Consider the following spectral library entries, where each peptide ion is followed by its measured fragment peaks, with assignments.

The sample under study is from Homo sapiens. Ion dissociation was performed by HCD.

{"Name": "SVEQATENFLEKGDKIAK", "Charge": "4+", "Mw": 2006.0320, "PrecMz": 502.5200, "ions": [[159.1128, 999, "a2"], [240.0976, 291, "int EQ-H2O"], [187.1074, 202, "b2"], [218.1499, 190, "y2"], [299.0613, 181], [147.1127, 164, "y1"], [777.3994, 134], [631.3794, 132, "y6"], [759.4727, 107, "y7"], [632.3668, 103], [729.4236, 100], [199.1801, 98], [696.3792, 92, "y12(2+)"], [888.5156, 90, "y8"], [631.8567, 85, "y11(2+)"], [258.1081, 76, "int EQ"], [212.1029, 73], [1001.6032, 67, "y9"], [687.8699, 66, "y12-NH3(2+)"], [167.0561, 62], [574.8374, 62, "y10(2+)"], [460.3134, 60], [415.0366, 60], [746.9010, 59, "y13(2+)"], [155.0816, 57, "int AT-H2O"], [260.1971, 54], [234.1231, 53, "int NF-CO"], [311.1364, 52], [249.1593, 52], [459.3286, 49, "y4"], [147.0756, 48], [240.1344, 48], [776.4029, 46], [782.4233, 46, "y14(2+)"], [233.1644, 45], [244.0922, 45, "int EN"], [175.1184, 45], [262.1180, 45, "int NF"], [687.3732, 45, "y12-H2O(2+)"], [412.1828, 45], [215.1386, 42, "int LE-CO"], [272.1242, 42], [344.9770, 42], [331.2333, 42, "y3"], [242.1493, 41], [243.1332, 41, "int LE"], [377.1451, 40], [227.1748, 40], [890.4910, 39], [414.2351, 38, "int GDKI"], [283.1408, 38], [231.0972, 38, "int TE"], [200.1389, 36, "y2-H2O"], [173.0917, 36, "int AT"], [345.1424, 35, "int TEN"], [201.1232, 35, "y2-NH3"], [203.1019, 35, "int TE-CO"], [145.0966, 34, "int AT-CO"], [623.3495, 33, "y11-NH3(2+)"], [855.4931, 33], [435.7589, 33, "y8-H2O(2+)"], [1002.5912, 32], [742.4152, 32], [159.0911, 32]]}
Probability correct: 0.90

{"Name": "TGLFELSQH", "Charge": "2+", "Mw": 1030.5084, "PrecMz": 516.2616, "ions": [[760.3630, 999, "y6"], [156.0770, 726, "y1"], [613.2943, 649, "y5"], [484.2519, 548, "y4"], [272.1605, 510, "b3"], [371.1674, 504, "y3"], [159.0766, 499, "b2"], [120.0811, 396, "imm(F)"], [277.1183, 269, "int FE"], [233.1652, 253, "int LF-CO"], [595.2832, 240, "y5-H2O"], [110.0717, 229, "imm(H)"], [267.1084, 201, "y2-NH3"], [131.0815, 136, "a2"], [227.1390, 125], [143.1183, 119, "int GL-CO"], [284.1357, 119, "y2"], [129.1026, 105], [266.1241, 102, "y2-H2O"], [261.1601, 102, "int LF"], [390.2023, 101, "int LFE"], [873.4479, 101, "y7"], [930.4702, 89, "y8"], [239.0895, 86], [249.1234, 86, "int FE-CO"], [254.1496, 85, "b3-H2O"], [249.0977, 84], [466.2402, 78, "y4-H2O"], [136.0755, 71], [724.3404, 70], [175.1190, 67], [466.9599, 64], [244.1662, 62, "a3"], [215.1391, 60, "int EL-CO"], [477.2379, 58, "int FELS"], [248.1138, 57], [614.3960, 56], [171.1129, 55, "int GL"], [158.0935, 48], [216.0977, 32, "int SQ"], [352.9765, 32], [184.9759, 31], [284.0095, 31], [743.3416, 31, "y6-NH3"], [742.3588, 31, "y6-H2O"], [380.6854, 30, "y6(2+)"], [329.1844, 30, "int LSQ"], [605.2957, 29], [419.2284, 29, "b4"], [185.1647, 28], [338.1749, 27], [440.2161, 26], [354.1412, 26, "y3-NH3"], [494.2577, 26], [186.0878, 26], [201.1234, 25, "int LS"], [243.1341, 25, "int EL"], [403.3336, 25], [159.0640, 25], [681.3521, 24], [159.0901, 24], [507.7600, 24], [530.2526, 23], [240.0974, 23]]}
Probability correct: 0.99